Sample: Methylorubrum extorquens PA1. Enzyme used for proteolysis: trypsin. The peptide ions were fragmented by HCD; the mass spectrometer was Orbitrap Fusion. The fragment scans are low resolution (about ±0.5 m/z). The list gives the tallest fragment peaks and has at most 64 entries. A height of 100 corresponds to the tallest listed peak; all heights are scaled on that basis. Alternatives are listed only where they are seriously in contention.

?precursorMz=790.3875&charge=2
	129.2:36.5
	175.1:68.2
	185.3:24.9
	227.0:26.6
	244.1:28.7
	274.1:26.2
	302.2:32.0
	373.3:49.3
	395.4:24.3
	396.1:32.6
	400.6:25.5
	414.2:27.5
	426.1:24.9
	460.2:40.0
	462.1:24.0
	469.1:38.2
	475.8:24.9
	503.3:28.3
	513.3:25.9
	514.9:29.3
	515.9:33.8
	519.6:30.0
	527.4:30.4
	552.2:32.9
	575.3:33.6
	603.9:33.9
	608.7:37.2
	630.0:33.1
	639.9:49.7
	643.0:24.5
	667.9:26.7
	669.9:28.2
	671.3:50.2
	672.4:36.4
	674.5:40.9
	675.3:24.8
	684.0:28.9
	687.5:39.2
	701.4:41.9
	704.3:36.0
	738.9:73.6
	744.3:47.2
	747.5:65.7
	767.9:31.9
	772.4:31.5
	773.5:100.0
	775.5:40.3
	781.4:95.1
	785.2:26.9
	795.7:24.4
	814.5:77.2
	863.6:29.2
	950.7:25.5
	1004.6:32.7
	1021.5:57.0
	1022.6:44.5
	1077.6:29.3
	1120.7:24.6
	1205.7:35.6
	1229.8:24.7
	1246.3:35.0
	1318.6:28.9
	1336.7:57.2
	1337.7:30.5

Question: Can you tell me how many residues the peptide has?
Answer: Residue count: 13.

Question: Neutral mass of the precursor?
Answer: Taking the proton mass 1.00728 off the m/z and then multiplying by 2 gives 1578.760 Da.

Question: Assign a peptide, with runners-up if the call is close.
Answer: SRSEVPEYEQLSR - 0.99

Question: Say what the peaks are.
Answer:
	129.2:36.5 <?>
	175.1:68.2 <y1>
	185.3:24.9 <?>
	227.0:26.6 <b2-NH3>
	244.1:28.7 <b2>
	274.1:26.2 <?>
	302.2:32.0 <?>
	373.3:49.3 <?>
	395.4:24.3 <?>
	396.1:32.6 <?>
	400.6:25.5 <?>
	414.2:27.5 <?>
	426.1:24.9 <?>
	460.2:40.0 <b4>
	462.1:24.0 <?>
	469.1:38.2 <?>
	475.8:24.9 <?>
	503.3:28.3 <y4>
	513.3:25.9 <?>
	514.9:29.3 <?>
	515.9:33.8 <?>
	519.6:30.0 <?>
	527.4:30.4 <?>
	552.2:32.9 <?>
	575.3:33.6 <?>
	603.9:33.9 <?>
	608.7:37.2 <?>
	630.0:33.1 <?>
	639.9:49.7 <?>
	643.0:24.5 <?>
	667.9:26.7 <?>
	669.9:28.2 <?>
	671.3:50.2 <?>
	672.4:36.4 <?>
	674.5:40.9 <?>
	675.3:24.8 <?>
	684.0:28.9 <?>
	687.5:39.2 <?>
	701.4:41.9 <?>
	704.3:36.0 <?>
	738.9:73.6 <?>
	744.3:47.2 <?>
	747.5:65.7 <?>
	767.9:31.9 <?>
	772.4:31.5 <?>
	773.5:100.0 <?>
	775.5:40.3 <?>
	781.4:95.1 <precursor-H2O++>
	785.2:26.9 <b7>
	795.7:24.4 <y6>
	814.5:77.2 <?>
	863.6:29.2 <?>
	950.7:25.5 <?>
	1004.6:32.7 <?>
	1021.5:57.0 <y8>
	1022.6:44.5 <y8 isotope>
	1077.6:29.3 <b9>
	1120.7:24.6 <y9>
	1205.7:35.6 <b10>
	1229.8:24.7 <?>
	1246.3:35.0 <?>
	1318.6:28.9 <b11>
	1336.7:57.2 <y11>
	1337.7:30.5 <y11 isotope>

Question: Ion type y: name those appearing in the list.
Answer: y1, y4, y6, y8, y9 and y11.

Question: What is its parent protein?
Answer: Trehalose-6-phosphate synthase (otsA, A0A1S1P7S5), residues 304 to 316.

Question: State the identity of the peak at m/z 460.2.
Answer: The peak at m/z 460.2 is b4: the first 4 residues (SRSE), charge 1+.

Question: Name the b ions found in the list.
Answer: b2, b4, b7, b9, b10 and b11.